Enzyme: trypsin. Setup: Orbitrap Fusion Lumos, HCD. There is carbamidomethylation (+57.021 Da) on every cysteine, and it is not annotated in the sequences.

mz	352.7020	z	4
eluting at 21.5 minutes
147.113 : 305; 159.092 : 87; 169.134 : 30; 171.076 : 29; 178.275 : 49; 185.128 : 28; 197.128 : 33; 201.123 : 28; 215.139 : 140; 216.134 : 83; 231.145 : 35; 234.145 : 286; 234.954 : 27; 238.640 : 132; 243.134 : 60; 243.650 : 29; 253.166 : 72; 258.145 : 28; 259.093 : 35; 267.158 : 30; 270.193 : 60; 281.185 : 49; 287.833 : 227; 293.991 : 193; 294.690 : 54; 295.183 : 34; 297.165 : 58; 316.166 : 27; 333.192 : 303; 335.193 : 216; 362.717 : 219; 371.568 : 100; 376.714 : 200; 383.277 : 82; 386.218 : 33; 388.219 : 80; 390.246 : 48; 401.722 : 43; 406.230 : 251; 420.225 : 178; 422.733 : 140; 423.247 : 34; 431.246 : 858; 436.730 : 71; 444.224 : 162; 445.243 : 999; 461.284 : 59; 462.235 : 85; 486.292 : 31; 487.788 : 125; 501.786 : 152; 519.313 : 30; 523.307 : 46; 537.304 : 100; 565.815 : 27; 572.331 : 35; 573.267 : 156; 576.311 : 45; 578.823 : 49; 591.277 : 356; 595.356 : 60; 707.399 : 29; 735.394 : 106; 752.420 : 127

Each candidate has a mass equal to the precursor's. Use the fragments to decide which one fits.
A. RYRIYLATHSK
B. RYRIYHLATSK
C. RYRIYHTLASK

B, i.e. RYRIYHLATSK. Totals of matched b and y ions: 6 for A, 13 for B and 9 for C.

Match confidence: confident, 99%
Peak identities:
| m/z | ion |
|---|---|
| 147.11 | y1 |
| 234.15 | y2 |
| 335.19 | y3 |
| 406.23 | y4 |
| 519.31 | y5 |
| 238.64 | b3²⁺ |
| 295.18 | b4²⁺ |
| 752.42 | b5 |
| 376.71 | b5²⁺ |
| 445.24 | b6²⁺ |
| 297.17 | b6³⁺ |
| 501.79 | b7²⁺ |
| 537.30 | b8²⁺ |
| 216.13 | y2-H2O |
| 388.22 | y4-H2O |
| 572.33 | b4-NH3 |
| 735.39 | b5-NH3 |
| 436.73 | b6-NH3²⁺ |
| 578.82 | b9-H2O²⁺ |
| 185.13 | int(LA) |
| 270.19 | int(RI) |